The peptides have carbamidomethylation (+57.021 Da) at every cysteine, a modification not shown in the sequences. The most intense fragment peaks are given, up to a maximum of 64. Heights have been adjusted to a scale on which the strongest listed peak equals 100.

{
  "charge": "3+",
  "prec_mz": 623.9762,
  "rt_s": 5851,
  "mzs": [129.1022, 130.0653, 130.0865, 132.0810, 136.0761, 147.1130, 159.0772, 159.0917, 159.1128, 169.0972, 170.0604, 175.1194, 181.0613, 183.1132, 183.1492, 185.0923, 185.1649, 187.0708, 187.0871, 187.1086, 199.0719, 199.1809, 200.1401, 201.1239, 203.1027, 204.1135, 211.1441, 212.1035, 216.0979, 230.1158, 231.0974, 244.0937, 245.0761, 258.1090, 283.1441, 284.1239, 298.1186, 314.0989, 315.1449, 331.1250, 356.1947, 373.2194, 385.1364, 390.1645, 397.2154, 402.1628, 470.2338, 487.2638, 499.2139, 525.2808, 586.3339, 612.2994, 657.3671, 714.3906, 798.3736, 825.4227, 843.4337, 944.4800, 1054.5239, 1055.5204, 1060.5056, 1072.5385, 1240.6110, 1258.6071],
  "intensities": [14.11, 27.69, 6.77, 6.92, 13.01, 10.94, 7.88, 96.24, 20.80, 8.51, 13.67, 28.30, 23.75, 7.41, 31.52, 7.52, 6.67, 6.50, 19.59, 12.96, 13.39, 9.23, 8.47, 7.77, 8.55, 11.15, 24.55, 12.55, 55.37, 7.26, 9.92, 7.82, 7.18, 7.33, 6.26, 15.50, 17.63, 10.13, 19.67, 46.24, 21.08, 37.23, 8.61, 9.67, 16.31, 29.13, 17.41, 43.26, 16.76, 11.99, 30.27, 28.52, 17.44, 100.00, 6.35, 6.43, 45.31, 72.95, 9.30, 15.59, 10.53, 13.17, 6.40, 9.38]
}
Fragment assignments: 175.1194 [y1 +R] | 373.2194 [y3 +PT] | 487.2638 [y4 +N] | 586.3339 [y5 +V] | 657.3671 [y6 +A] | 714.3906 [y7 +G] | 843.4337 [y8 +E] | 944.4800 [y9 +T] | 1072.5385 [y10 +Q] | 1258.6071 [y11 +W] | 216.0979 [b2 +SQ] | 331.1250 [b3 +D] | 402.1628 [b4 +A] | 499.2139 [b5 +P] | 612.2994 [b6 +I] | 798.3736 [b7 +W] | 356.1947 [y3-NH3] | 470.2338 [y4-NH3] | 825.4227 [y8-H2O] | 1054.5239 [y10-H2O] | 1055.5204 [y10-NH3] | 1240.6110 [y11-H2O] | 199.0719 [b2-NH3] | 314.0989 [b3-NH3] | 385.1364 [b4-NH3] | 159.0772 [int(DA-CO)] | 169.0972 [int(AP)] | 183.1492 [int(PI-CO)] | 187.0708 [int(DA)] | 203.1027 [int(TE-CO)] | 211.1441 [int(PI)] | 212.1035 [int(NP)] | 230.1158 [int(QT)] | 231.0974 [int(TE)] | 244.0937 [int(QD)] | 258.1090 [int(EGA)] | 284.1239 [int(DAP)] | 315.1449 [int(WQ)] | 525.2808 [int(PIWQ)] | 159.0917 [W immonium]
Putative peptide: SQDAPIWQTEGAVNPTR (prob. 99%)
PTMs: none; Elemental formula: C80H124N24O28; Theoretical neutral mass: 1868.9017 Da; Mass error: +2.7 ppm; Explained intensity: 77%; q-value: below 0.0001; Residues the ladder does not order: S1-Q2, P15-T16

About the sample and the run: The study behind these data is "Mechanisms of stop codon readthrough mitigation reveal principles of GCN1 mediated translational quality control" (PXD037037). Species listed for the study: Caenorhabditis elegans and Homo sapiens. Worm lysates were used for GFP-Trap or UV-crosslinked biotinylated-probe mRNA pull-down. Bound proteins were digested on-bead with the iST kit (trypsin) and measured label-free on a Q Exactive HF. Enzyme used for proteolysis: trypsin. Acquired on Q Exactive HF with HCD.